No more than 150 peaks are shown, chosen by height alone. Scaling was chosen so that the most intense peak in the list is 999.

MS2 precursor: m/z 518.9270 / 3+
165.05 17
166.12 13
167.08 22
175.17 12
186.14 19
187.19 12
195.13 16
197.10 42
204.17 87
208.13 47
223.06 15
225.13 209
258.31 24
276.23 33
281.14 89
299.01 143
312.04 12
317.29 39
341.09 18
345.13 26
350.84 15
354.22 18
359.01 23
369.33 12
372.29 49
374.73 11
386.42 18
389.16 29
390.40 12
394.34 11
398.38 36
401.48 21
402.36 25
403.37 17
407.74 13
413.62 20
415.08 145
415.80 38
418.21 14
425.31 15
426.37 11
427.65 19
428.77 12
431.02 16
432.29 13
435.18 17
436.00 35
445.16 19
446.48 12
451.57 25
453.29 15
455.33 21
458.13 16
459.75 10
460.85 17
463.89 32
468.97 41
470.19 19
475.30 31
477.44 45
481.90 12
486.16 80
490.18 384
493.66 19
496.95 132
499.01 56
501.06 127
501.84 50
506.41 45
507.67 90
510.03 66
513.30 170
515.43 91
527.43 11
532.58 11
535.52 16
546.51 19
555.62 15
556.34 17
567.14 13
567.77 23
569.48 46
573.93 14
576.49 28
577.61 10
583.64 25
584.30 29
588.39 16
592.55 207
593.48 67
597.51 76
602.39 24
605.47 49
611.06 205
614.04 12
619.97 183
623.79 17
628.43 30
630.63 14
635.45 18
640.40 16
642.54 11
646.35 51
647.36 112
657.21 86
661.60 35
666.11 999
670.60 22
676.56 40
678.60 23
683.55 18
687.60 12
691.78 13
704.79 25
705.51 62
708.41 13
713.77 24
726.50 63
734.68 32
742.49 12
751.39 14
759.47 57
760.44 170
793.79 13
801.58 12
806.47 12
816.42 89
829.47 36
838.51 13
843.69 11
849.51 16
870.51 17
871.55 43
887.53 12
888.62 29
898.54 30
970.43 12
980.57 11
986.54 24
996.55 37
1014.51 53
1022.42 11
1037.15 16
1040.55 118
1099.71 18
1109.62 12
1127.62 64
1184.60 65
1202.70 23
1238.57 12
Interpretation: SHFD(+57.02)REPNPTLGK
Assignment confidence: moderate
Competing matches: SHFDRE(+57.02)PNPTLGK (very weak)
Measured neutral mass: 1553.759 Da
Matched peaks, taking the likeliest candidate:
666.11	y11^2
490.18	y12^3
225.13	b2
592.55	y10^2
611.06	b10-H2O^2
619.97	b10^2
513.30	prec-H2O^3
415.08	b6^2
1040.55	b8
515.43	y5
204.17	y2
657.21	y11-H2O^2 or y11-NH3^2
726.50	y7
372.29	b3
569.48	b9^2
506.41	y9^2
197.10	a2
676.56	b11^2
317.29	y3
829.47	b6
463.89	b7^2

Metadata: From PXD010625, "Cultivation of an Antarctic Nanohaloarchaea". Recorded for this sample: run type: fraction series; organism: Candidatus Nanohaloarchaeum antarcticus with Halorubrum lacusprofundi (enrichment co-culture); material: cells (whole cell protein extract); extract: SDS-PAGE gel slice, in-gel trypsin digest; fraction: gel slice 95-175 kDa. Cleavage enzyme: trypsin. Instrument for these spectra: Orbitrap Fusion Lumos. Low-resolution MS/MS; allow 0.5 m/z on fragment masses.